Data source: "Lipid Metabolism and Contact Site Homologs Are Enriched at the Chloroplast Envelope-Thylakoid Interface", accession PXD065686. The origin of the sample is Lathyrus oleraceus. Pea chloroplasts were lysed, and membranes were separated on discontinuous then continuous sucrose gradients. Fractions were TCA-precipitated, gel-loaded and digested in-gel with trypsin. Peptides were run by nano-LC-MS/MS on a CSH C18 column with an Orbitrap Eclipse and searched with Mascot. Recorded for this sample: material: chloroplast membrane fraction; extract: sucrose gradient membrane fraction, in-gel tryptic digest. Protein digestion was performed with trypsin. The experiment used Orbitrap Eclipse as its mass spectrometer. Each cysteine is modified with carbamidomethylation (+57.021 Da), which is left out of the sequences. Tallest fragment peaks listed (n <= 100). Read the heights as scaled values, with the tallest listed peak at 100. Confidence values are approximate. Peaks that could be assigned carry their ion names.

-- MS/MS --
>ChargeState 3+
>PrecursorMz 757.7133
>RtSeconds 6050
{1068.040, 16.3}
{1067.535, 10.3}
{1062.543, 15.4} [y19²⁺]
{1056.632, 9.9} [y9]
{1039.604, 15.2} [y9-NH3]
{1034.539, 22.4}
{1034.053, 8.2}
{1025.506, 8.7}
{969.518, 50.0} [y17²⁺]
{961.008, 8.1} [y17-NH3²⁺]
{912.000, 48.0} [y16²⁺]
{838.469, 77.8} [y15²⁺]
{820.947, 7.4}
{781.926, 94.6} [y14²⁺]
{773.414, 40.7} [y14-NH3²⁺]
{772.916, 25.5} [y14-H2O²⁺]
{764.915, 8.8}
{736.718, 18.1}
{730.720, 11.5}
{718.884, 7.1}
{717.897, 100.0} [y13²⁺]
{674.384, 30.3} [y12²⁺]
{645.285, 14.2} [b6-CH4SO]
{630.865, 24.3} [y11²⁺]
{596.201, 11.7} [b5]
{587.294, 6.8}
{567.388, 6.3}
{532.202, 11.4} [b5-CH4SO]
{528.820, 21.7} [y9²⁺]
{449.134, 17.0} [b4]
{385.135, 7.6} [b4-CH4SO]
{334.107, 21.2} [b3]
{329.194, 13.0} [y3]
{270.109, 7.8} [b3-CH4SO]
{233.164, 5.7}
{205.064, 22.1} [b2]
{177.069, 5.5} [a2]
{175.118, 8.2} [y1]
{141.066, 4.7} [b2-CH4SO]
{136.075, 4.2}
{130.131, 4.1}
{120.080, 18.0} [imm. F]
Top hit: M(ox)GEDFLQSSGFPFTIIRPGR (99%)
Mods: oxidation on M1 | Calculated monoisotopic mass: 2270.1154 Da | Precursor error: +1.2 ppm | Bonds covered: 12 of 19 | Protein: NAD(P)-binding domain-containing protein (KIW84_022209, A0A9D4YBX7) | Taxon: Pisum sativum | Order not fixed by the main ion series: G10-F11, P12-R17, P18-G19